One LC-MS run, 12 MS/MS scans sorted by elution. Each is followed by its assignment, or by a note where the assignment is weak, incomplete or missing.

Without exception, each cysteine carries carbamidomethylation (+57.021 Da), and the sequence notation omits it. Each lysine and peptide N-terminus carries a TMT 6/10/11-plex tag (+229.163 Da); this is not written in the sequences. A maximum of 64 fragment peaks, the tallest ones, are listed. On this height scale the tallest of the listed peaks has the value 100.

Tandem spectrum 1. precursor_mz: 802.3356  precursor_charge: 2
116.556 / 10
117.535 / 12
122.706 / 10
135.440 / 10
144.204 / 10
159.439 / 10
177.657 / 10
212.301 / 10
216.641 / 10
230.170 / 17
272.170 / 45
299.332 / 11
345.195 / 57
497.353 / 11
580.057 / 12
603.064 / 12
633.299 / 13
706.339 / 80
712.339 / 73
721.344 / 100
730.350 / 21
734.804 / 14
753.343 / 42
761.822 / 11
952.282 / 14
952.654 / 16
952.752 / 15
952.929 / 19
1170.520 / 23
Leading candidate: DGSGSPSGGM[+15.9949]SS[+79.9663]PR
ID confidence: 0.75
Could also be: DGSGSPSGGM[+15.9949]S[+79.9663]SPR (0.05); DGSGSPS[+79.9663]GGM[+15.9949]SSPR (0.05)
Assignments, taking the likeliest candidate: b6-H2O (712.339), b1 (345.195), y2 (272.170), parent-H3PO4²⁺ (753.343), b6 (730.350), tag ion (230.170), b5 (633.299)

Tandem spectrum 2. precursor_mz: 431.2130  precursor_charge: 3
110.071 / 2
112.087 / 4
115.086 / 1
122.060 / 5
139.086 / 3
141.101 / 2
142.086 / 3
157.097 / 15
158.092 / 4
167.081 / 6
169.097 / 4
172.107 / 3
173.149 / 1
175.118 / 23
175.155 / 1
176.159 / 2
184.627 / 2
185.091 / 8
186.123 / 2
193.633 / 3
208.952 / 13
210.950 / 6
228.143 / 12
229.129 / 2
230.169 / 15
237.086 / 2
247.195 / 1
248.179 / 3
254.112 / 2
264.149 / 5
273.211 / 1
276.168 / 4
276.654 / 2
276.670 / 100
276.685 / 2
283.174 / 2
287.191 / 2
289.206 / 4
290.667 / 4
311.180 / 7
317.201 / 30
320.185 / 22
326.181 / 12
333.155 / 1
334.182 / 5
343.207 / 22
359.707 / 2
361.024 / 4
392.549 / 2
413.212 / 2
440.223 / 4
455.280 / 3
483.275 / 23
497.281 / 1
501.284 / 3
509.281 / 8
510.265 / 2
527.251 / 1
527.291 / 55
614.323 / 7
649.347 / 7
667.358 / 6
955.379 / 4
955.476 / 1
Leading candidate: SPS[+79.9663]PSPSPAR
ID confidence: 0.80
Could also be: SPSPS[+79.9663]PSPAR (0.15)
Assignments, taking the likeliest candidate: y5 (527.291), b1 (317.201), y1 (175.118), b3-H3PO4 (483.275), y3 (343.207), internal-PS-CO (157.097), tag ion (230.169), y2-H2O (228.143), y3-NH3 (326.181), internal-PS (185.091), y5-H2O (509.281), y6 (614.323), b5-H3PO4 (667.358), internal-PS-H2O (167.081), y5²⁺ (264.149), imm R-NH3 (112.087), internal-PA (169.097), a1 (289.206), y1-NH3 (158.092), y3²⁺ (172.107), y5-NH3 (510.265), internal-PA-CO (141.101), y2-NH3 (229.129), y4-NH3 (413.212)

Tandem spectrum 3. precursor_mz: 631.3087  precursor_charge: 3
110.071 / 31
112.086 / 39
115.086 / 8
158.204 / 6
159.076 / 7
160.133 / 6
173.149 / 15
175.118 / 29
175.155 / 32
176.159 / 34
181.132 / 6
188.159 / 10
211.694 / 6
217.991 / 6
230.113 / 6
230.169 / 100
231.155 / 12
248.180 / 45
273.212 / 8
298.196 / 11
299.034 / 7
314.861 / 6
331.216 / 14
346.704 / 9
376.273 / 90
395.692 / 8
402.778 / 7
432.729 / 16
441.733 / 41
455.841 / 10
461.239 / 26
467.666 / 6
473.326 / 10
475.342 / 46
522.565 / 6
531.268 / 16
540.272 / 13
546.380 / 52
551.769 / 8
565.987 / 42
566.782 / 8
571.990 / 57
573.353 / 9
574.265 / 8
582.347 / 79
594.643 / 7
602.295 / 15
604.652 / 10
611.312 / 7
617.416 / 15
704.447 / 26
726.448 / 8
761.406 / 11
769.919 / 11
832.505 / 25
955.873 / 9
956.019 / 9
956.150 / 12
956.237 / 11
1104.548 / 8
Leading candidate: S[+79.9663]RPAS[+79.9663]GDGASAAVK
ID confidence: 0.98
Could also be: nothing close
Mods: phosphorylation on S1 and phosphorylation on S5
Cleavages seen: 6 of 13
Assignments: tag ion (230.169), y1 (376.273), y3 (546.380), y2 (475.342), imm R-NH3 (112.086), y5 (704.447), y7 (832.505), y4 (617.416), b5-H3PO4²⁺ (395.692), internal-ASA (230.113)

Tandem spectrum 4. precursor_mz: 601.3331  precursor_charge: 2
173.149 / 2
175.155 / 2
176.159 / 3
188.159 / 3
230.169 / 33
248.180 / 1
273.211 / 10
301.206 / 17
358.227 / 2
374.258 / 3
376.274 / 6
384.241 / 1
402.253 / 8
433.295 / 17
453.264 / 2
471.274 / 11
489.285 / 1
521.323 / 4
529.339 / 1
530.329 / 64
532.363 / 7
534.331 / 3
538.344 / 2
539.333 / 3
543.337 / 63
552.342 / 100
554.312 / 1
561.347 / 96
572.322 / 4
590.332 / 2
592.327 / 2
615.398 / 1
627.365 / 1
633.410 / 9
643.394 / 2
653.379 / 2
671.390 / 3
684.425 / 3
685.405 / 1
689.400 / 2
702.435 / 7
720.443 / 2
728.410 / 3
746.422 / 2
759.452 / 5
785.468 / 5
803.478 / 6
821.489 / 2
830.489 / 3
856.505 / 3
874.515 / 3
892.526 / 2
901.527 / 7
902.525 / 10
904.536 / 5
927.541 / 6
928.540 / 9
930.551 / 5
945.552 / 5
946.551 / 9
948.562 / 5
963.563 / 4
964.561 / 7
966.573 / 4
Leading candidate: ATS[+79.9663]TVGK
ID confidence: 0.65
Could also be: ATST[+79.9663]VGK (0.30)
Assignments, taking the likeliest candidate: parent-H3PO4²⁺ (552.342), tag ion (230.169), y2 (433.295), b1 (301.206), b3-H3PO4 (471.274), a1 (273.211), y4 (633.410), b2 (402.253), y3 (532.363), y5-H3PO4 (702.435), y1 (376.274), y6-H3PO4 (803.478), b4-H3PO4 (572.322), a2 (374.258), b5-H3PO4 (671.390), b6-H3PO4 (728.410), parent-H2O²⁺ (592.327), b2-H2O (384.241), y4-H2O (615.398)

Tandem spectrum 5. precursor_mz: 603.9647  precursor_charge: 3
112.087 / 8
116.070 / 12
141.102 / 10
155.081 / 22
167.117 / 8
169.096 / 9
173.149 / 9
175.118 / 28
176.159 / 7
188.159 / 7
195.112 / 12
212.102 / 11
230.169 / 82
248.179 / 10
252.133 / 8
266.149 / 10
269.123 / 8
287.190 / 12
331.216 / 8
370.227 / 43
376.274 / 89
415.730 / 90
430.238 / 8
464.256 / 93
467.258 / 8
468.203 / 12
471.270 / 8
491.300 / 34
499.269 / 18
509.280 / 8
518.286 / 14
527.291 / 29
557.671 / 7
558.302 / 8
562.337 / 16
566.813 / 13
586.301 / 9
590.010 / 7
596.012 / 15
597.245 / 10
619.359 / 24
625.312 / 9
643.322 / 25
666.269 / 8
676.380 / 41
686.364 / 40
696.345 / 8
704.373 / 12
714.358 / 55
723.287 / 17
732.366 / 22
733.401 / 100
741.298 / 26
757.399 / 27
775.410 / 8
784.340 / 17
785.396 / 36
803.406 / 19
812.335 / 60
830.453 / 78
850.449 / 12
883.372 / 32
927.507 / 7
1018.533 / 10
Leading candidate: GT[+79.9663]ESGAAPPGGGADK
ID confidence: 0.99
Could also be: nothing close
Mods: phosphorylation on T2
Cleavages seen: 13 of 14
Assignments: y6 (733.401), y8²⁺ (464.256), y7²⁺ (415.730), y1 (376.274), tag ion (230.169), y7 (830.453), b6 (812.335), b6-H3PO4 (714.358), b2-H3PO4 (370.227), y5 (676.380), b7-H3PO4 (785.396), y2 (491.300), b7 (883.372), b5 (741.298), b5-H3PO4 (643.322), y4 (619.359), internal-PG (155.081), b3-H3PO4 (499.269), a6 (784.340), b5-H2O (723.287), y3 (562.337), b2 (468.203), internal-PP (195.112), b1 (287.190), internal-PGG (212.102), internal-AP-CO (141.102), internal-APP (266.149), b3 (597.245), b4-H3PO4 (586.301), internal-AP (169.096), internal-PPG (252.133), b4-H2O (666.269), internal-PGGG (269.123), internal-PP-CO (167.117), y8 (927.507)

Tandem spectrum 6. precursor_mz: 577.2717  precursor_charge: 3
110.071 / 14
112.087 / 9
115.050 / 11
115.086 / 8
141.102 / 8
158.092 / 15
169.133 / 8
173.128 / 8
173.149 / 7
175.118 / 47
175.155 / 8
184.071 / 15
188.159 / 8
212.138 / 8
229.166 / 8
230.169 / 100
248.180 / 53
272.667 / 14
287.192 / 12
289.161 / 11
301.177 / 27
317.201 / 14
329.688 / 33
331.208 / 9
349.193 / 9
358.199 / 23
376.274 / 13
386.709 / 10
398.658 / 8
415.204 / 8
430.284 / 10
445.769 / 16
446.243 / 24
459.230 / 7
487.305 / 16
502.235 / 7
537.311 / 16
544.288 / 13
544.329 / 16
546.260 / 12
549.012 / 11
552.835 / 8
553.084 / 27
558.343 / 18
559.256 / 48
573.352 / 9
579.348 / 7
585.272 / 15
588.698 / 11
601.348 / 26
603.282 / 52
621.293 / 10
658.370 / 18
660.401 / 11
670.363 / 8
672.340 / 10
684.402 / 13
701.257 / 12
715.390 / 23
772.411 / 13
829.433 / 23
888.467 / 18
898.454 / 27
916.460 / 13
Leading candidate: SLGGGGGGGSLGSTS[+79.9663]GGR
ID confidence: 0.75
Could also be: SLGGGGGGGSLGST[+79.9663]SGGR (0.20)
Assignments, taking the likeliest candidate: tag ion (230.169), y7-H3PO4 (603.282), y1 (175.118), b10-H2O (898.454), b5 (601.348), b9 (829.433), b7 (715.390), a10 (888.467), b6 (658.370), b3 (487.305), b4 (544.329), y1-NH3 (158.092), b1 (317.201), b8 (772.411), b10 (916.460), y6-H3PO4 (546.260), y7 (701.257), y3 (289.161), b2 (430.284), imm R-NH3 (112.087), a5 (573.352), y5-H3PO4 (459.230)

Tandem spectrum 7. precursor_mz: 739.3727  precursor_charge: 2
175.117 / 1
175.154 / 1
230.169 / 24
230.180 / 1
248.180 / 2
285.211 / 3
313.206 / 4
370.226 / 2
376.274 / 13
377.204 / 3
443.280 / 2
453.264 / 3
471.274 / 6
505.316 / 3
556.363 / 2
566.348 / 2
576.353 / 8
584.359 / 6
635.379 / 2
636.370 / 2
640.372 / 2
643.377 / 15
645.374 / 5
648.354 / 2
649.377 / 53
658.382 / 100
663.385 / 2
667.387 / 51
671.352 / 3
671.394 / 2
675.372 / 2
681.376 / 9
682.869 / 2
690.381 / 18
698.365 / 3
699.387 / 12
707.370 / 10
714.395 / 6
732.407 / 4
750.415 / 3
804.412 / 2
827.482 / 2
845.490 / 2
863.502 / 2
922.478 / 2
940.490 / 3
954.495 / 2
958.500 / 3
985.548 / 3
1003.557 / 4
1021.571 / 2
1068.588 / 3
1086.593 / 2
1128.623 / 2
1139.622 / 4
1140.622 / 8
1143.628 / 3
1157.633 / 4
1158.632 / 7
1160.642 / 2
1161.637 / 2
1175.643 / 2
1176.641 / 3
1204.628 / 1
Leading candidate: M[+15.9949]GT[+79.9663]LSSAEK
ID confidence: 0.45
Could also be: M[+15.9949]GTLS[+79.9663]SAEK (0.30); M[+15.9949]GTLSS[+79.9663]AEK (0.10)
Assignments, taking the likeliest candidate: tag ion (230.169), parent-H3PO4²⁺ (690.381), y1 (376.274), parent-CH4SO²⁺ (707.370), y3 (576.353), y4-H2O (645.374), y5-H2O (732.407), y8-H3PO4 (1003.557), y2 (505.316), b1 (377.204), y5 (750.415), y6 (863.502), y6-H2O (845.490), b2-CH4SO (370.226), y4 (663.385), b6-H3PO4 (804.412)

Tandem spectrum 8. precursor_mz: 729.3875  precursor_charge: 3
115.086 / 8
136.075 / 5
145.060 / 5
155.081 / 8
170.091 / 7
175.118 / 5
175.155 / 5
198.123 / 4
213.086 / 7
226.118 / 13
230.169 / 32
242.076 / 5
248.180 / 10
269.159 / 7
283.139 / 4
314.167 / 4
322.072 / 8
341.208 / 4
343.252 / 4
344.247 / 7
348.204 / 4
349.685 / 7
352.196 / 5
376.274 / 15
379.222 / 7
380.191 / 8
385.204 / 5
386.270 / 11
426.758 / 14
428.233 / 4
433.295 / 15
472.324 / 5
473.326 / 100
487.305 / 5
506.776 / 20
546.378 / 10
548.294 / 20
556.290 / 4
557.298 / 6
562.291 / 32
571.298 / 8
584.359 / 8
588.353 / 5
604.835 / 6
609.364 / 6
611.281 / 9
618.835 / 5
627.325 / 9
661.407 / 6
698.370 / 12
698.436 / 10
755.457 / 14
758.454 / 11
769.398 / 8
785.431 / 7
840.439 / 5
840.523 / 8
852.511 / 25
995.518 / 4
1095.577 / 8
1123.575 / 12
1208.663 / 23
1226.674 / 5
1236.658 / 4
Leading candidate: RPGSGGGAS[+79.9663]GQLPGPQPK
ID confidence: 0.70
Could also be: RPGS[+79.9663]GGGASGQLPGPQPK (0.20)
Assignments, taking the likeliest candidate: y2 (473.326), b11-H3PO4²⁺ (562.291), tag ion (230.169), y6 (852.511), y1 (376.274), y5 (755.457), y6²⁺ (426.758), internal-PQ (226.118), b11-H3PO4 (1123.575), b1 (386.270), y4 (698.436), b11²⁺ (611.281), y3-NH3 (584.359), internal-PGPQ (380.191), internal-PG (155.081), b4-H2O (609.364), internal-GS (145.060), b12-H3PO4²⁺ (618.835), y4-NH3²⁺ (341.208), b10-H3PO4 (995.518), b12-H3PO4 (1236.658), internal-GPQ (283.139), internal-PQ-CO (198.123)

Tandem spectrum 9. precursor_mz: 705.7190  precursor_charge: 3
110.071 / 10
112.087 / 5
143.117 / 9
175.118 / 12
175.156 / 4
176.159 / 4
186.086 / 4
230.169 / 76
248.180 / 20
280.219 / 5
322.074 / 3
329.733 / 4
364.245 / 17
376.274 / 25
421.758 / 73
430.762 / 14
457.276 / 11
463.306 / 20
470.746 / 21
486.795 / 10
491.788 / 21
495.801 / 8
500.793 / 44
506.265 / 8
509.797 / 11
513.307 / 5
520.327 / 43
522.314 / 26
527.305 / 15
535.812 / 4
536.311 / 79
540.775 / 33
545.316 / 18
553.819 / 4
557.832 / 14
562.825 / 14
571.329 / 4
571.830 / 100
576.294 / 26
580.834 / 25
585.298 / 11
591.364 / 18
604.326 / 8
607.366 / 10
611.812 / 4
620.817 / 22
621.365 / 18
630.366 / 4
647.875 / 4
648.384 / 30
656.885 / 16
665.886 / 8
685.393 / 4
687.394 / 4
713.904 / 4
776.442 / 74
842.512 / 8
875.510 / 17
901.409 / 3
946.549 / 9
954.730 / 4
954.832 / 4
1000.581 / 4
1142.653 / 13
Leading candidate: KAS[+79.9663]DASAAVAGGAGSK
ID confidence: 0.99
Could also be: nothing close
Mods: phosphorylation on S3
Cleavages seen: 11 of 15
Assignments: b8-H3PO4²⁺ (571.830), b7-H3PO4²⁺ (536.311), tag ion (230.169), y7 (776.442), b4-H3PO4²⁺ (421.758), b6-H3PO4²⁺ (500.793), y3 (520.327), b6-H2O²⁺ (540.775), y5 (648.384), b7-H2O²⁺ (576.294), y1 (376.274), b8²⁺ (620.817), b4²⁺ (470.746), y2 (463.306), b9-H3PO4²⁺ (621.365), y4 (591.364), b3-H3PO4²⁺ (364.245), y8 (875.510), b10-H3PO4²⁺ (656.885), b8-H3PO4 (1142.653), b5-H3PO4²⁺ (457.276), b7²⁺ (585.298), y9 (946.549), b5²⁺ (506.265), b4-H3PO4 (842.512), b8-H2O²⁺ (611.812), b11-H3PO4²⁺ (685.393), b6-H3PO4 (1000.581), b2²⁺ (329.733), b12-H3PO4²⁺ (713.904), internal-AGG (186.086), y6-H2O (687.394)

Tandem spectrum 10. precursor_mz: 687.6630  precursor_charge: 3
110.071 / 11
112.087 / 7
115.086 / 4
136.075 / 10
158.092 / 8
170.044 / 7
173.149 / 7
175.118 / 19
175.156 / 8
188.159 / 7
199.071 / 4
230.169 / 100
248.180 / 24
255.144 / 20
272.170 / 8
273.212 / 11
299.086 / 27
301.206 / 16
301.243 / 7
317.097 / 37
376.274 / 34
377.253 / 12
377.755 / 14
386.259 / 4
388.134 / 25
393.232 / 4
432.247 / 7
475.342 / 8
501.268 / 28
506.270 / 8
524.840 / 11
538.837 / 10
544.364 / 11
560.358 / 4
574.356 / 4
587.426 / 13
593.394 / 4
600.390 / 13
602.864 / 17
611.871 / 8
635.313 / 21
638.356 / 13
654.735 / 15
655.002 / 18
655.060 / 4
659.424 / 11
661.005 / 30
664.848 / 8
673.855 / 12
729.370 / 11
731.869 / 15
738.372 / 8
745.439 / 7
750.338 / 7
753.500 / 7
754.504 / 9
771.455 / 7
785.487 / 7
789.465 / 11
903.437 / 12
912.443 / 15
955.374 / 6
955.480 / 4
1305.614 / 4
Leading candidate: AMS[+79.9663]PEKEDEYAPR
ID confidence: 0.99
Could also be: nothing close
Mods: phosphorylation on S3
Cleavages seen: 8 of 12
Assignments: tag ion (230.169), b3-H3PO4 (501.268), y5 (635.313), y2-NH3 (255.144), y1 (175.118), parent-H3PO4³⁺ (655.002), b1 (301.206), y10²⁺ (731.869), b9-H3PO4²⁺ (729.370), a1 (273.212), imm Y (136.075), y2 (272.170), y4 (506.270), b8-H3PO4²⁺ (664.848), y1-NH3 (158.092), imm R-NH3 (112.087), b2 (432.247), y6 (750.338)

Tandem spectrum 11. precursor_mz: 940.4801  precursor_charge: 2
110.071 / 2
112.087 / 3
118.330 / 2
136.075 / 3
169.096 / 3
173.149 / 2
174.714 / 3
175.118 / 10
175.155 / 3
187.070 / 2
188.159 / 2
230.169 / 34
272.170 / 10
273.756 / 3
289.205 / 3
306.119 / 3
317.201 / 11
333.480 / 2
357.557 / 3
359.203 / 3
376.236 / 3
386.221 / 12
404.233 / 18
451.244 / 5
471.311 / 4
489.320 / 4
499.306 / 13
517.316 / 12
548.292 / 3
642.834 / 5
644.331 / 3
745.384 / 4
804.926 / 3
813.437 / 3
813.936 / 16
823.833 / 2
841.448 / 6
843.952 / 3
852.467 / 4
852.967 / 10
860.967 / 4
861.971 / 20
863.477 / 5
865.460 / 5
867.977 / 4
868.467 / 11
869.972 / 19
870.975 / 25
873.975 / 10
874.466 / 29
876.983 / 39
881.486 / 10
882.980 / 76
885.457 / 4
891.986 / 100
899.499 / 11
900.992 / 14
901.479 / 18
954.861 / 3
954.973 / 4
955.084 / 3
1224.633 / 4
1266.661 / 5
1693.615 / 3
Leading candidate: SSLPGIDT[+79.9663]RPSTSPR
ID confidence: 0.85
Could also be: SS[+79.9663]LPGIDTRPSTSPR (0.05)
Mods: phosphorylation on T8
Cleavages seen: 8 of 14
Assignments, taking the likeliest candidate: tag ion (230.169), b2 (404.233), b3-H2O (499.306), b2-H2O (386.221), b3 (517.316), b1 (317.201), b7 (899.499), y1 (175.118), y2 (272.170), b7-H2O (881.486), a3 (489.320), a1 (289.205), y3 (359.203), y6 (644.331), imm R-NH3 (112.087), a2 (376.236)

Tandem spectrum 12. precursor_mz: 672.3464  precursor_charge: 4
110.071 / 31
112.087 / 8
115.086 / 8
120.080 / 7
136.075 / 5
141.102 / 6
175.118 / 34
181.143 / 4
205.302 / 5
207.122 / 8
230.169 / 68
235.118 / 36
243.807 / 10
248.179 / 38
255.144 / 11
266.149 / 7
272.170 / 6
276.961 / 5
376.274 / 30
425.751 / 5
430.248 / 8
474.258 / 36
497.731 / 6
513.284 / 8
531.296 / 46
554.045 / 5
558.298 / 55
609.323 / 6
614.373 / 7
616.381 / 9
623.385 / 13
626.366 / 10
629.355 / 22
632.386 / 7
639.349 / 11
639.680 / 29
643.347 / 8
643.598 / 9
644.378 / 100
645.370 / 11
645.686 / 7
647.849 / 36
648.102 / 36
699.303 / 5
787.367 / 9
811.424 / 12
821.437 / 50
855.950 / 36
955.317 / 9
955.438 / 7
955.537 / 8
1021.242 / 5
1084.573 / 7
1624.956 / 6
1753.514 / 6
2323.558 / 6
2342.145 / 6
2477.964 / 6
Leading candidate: EATLPHS[+79.9663]PTADKLGGDGGTAPR
ID confidence: 0.90
Could also be: nothing close
Mods: phosphorylation on S7
Cleavages seen: 9 of 21
Assignments: b4 (644.378), tag ion (230.169), y6 (558.298), y15²⁺ (821.437), b3 (531.296), parent-H3PO4⁴⁺ (647.849), parent-H3PO4⁴⁺ M+1 (648.102), internal-PH (235.118), y16-H3PO4²⁺ (855.950), b7-H3PO4²⁺ (474.258), y1 (175.118), imm H (110.071), y11²⁺ (629.355), internal-TADK (645.370), y2-NH3 (255.144), b4-H2O (626.366), a4 (616.381), y9 (787.367), internal-PH-CO (207.122), b3-H2O (513.284), b2 (430.248), imm R-NH3 (112.087), y2 (272.170)

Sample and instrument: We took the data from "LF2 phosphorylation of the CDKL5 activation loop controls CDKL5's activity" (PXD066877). The specimen is from Chlamydomonas reinhardtii. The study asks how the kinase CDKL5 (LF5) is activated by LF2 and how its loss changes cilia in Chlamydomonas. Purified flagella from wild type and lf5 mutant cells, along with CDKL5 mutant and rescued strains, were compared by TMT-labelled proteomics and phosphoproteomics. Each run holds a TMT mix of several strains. The protein sample was treated with trypsin for digestion. The data were collected using HCD fragmentation.